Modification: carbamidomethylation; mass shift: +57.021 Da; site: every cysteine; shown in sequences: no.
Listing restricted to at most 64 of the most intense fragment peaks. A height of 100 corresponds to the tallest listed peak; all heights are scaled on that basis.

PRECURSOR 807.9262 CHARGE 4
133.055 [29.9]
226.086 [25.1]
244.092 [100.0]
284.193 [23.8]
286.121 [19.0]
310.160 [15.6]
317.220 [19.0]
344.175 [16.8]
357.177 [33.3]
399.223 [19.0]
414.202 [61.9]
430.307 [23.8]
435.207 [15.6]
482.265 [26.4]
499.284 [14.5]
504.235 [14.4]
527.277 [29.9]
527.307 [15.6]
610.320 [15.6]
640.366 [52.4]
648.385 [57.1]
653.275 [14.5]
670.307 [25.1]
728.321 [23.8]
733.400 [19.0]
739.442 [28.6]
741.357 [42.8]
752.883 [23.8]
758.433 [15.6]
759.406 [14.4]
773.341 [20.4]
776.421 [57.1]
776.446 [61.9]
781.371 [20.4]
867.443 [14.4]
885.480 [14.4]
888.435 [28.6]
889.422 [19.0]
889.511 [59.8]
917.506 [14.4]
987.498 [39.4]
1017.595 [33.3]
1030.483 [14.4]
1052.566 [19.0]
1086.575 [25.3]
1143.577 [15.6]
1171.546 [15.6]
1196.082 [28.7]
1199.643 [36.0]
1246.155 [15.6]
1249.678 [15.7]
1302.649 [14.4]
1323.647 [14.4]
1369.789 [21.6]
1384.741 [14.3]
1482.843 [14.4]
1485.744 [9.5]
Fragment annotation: 226.086 = b2-H2O, 244.092 = b2, 317.220 = y3, 357.177 = b3, 414.202 = b4, 430.307 = y4, 527.277 = b5, 640.366 = b6, 648.385 = y6, 739.442 = b7, 758.433 = y7-H2O, 759.406 = y7-NH3, 776.446 = y7, 889.511 = y8, 1017.595 = y9, 1196.082 = y23(2+), 1302.649 = y12-NH3, 1485.744 = y14-H2O
Peptide candidates: {"DQIGLIVVATTSATHAFPSAACQIQSMLGIK": 0.90}
Chemical formula: C141H234N38O44S2
Precursor error: +2.3 ppm
Intensity explained: 45%
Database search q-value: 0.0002
Protein: Beta-ketoacyl-[acyl-carrier-protein] synthase III (fabH, P0A6R2)
Protein positions: 71-101
Species: Escherichia coli
Observed mass: 3227.676 Da

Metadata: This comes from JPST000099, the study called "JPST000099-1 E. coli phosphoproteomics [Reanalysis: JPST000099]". Taxonomy: Escherichia coli. Experimental condition: extract: phosphopeptide enrichment. Enzyme: trypsin. Instrument of acquisition: TripleTOF 5600.